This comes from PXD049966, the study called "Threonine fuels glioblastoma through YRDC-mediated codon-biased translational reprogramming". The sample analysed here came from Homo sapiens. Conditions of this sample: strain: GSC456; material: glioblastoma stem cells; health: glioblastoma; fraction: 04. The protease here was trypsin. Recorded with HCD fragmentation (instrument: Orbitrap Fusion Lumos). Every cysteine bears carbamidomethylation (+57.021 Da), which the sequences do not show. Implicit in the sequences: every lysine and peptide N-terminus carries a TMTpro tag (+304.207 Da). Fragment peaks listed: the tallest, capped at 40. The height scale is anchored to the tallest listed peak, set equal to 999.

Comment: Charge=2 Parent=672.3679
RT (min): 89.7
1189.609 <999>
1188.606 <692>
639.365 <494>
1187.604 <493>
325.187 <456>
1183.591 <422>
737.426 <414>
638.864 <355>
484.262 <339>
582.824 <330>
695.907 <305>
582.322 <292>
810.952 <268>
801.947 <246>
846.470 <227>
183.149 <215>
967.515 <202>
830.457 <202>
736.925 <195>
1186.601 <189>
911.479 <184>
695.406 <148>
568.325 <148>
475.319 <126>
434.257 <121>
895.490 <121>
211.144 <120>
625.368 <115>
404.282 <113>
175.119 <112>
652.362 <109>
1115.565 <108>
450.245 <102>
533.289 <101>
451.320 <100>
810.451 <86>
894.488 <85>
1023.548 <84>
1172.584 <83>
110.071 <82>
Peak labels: 175.119 = y1+ +R; 450.245 = y3+ +QF; 434.257 = b1+ +E; 652.362 = b3+ +AF; 894.488 = b5+ +LE
Proposed peptides:
* EAFLEQFR (prob. 90%)
PTMs: only the fixed ones; Chemical formula: C56[13C]7H95N13[15N]2O17; Calculated mass: 1342.7206 Da; Mass error: +0.5 ppm; Intensity explained: 6%; Backbone bonds with an ion: 4 of 7; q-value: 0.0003; Organism: Homo sapiens; Measured neutral mass: 1342.721 Da; Order taken from the database: A2-F3, L4-E5, Q6-F7